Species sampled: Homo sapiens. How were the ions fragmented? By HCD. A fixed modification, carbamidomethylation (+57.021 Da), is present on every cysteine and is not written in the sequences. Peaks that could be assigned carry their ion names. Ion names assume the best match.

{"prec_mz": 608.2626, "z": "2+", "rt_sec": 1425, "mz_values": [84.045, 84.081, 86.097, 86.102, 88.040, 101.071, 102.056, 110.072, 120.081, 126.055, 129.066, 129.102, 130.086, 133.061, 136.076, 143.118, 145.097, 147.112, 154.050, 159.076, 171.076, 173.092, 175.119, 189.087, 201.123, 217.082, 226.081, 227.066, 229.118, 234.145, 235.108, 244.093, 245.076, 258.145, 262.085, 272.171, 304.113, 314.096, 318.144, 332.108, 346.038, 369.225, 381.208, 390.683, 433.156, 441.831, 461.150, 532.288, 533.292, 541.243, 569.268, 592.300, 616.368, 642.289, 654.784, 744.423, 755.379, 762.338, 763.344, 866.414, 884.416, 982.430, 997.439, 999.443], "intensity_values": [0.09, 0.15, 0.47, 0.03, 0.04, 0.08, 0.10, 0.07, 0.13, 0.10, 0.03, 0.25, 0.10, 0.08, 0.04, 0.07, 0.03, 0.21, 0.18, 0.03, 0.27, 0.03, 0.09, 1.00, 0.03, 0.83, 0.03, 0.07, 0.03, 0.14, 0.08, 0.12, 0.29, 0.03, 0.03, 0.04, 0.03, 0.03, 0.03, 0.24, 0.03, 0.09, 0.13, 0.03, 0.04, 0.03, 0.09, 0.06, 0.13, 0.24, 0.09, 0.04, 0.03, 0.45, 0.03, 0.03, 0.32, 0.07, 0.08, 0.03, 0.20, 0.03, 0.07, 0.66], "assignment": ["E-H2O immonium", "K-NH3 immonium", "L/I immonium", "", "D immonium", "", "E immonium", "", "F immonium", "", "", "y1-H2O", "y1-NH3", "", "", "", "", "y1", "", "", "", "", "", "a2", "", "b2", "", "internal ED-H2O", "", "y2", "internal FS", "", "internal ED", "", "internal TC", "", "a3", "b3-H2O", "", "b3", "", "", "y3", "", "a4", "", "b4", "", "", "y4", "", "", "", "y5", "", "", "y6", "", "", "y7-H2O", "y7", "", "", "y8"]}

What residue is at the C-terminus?
K (lysine).

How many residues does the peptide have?
Peptide length = 10 residues.

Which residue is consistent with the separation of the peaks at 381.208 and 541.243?
A gap of 160.035 fits cysteine (C) with carbamidomethylation, residue mass 160.031.

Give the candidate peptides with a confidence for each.
SEDELTCFSK
Certainty: 99%

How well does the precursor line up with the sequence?
Against the calculated m/z of 608.2635, the error is -1.5 ppm.

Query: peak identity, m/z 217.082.
The peak at m/z 217.082 is b2: the first 2 residues (SE), charge 1+.

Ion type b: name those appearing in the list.
b2, b3 and b4.

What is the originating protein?
Activating transcription factor 7-interacting protein 1 (ATF7IP, Q6VMQ6), residues 445 to 454.